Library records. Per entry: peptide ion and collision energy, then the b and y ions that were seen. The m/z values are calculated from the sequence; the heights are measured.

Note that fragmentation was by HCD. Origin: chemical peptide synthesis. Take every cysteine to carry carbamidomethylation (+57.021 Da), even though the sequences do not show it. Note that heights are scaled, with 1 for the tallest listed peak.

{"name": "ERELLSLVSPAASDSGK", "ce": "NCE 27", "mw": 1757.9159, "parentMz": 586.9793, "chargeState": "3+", "mz": [147.113, 204.134, 291.166, 364.701, 366.680, 410.196, 421.243, 470.777, 493.225, 514.293, 528.278, 564.262, 635.299, 641.362, 728.394, 732.352, 815.444, 819.384, 841.478, 918.453, 940.546, 1027.578], "intensity": [0.19, 0.02, 0.08, 0.04, 0.60, 0.39, 0.10, 0.08, 0.09, 0.19, 0.04, 0.18, 0.19, 0.07, 0.26, 1.00, 0.02, 0.66, 0.74, 0.11, 0.28, 0.22], "annotation": ["y1", "y2", "y3", "b6^2", "y8^2", "y9^2", "b7^2", "b8^2", "y5", "b9^2", "b4", "y6", "y7", "b5", "b6", "y8", "y16^2", "y9", "b7", "y10", "b8", "b9"]}

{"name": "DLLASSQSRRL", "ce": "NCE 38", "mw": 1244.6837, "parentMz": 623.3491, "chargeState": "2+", "mz": [132.102, 229.118, 288.203, 330.201, 342.202, 373.717, 413.239, 417.233, 444.304, 452.752, 509.294, 531.336, 557.802, 565.836, 659.395, 746.427, 833.459, 904.496, 958.495, 1017.580], "intensity": [0.01, 1.00, 0.09, 0.01, 0.36, 0.03, 0.07, 0.04, 0.02, 0.24, 0.69, 0.01, 0.15, 0.72, 0.01, 0.03, 0.07, 0.11, 0.03, 0.03], "annotation": ["y1", "b2", "y2", "y5^2", "b3", "y6^2", "b4", "y7^2", "y3", "y8^2", "y9^2", "y4", "b10^2", "y10^2", "y5", "y6", "y7", "y8", "b9", "y9"]}

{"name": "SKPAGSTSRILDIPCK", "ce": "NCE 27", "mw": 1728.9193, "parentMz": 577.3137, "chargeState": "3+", "mz": [147.113, 157.097, 216.134, 307.143, 313.187, 404.196, 436.733, 441.246, 517.280, 528.278, 549.817, 601.832, 607.330, 632.307, 645.348, 663.872, 673.858, 709.377, 712.399, 716.357, 745.391, 757.903, 792.414, 1014.576, 1346.710], "intensity": [0.02, 0.01, 0.21, 0.01, 0.01, 0.11, 0.01, 0.01, 0.13, 0.01, 0.01, 0.01, 0.02, 0.01, 0.01, 0.01, 0.06, 0.06, 0.01, 0.01, 0.01, 1.00, 0.01, 0.01, 0.01], "annotation": ["y1", "b3^2", "b2", "y2", "b3", "y3", "b9^2", "b5", "y4", "b6", "b11^2", "y10^2", "b12^2", "y5", "y11^2", "b13^2", "y12^2", "y13^2", "b14^2", "b8", "y6", "y14^2", "b15^2", "y8", "y12"]}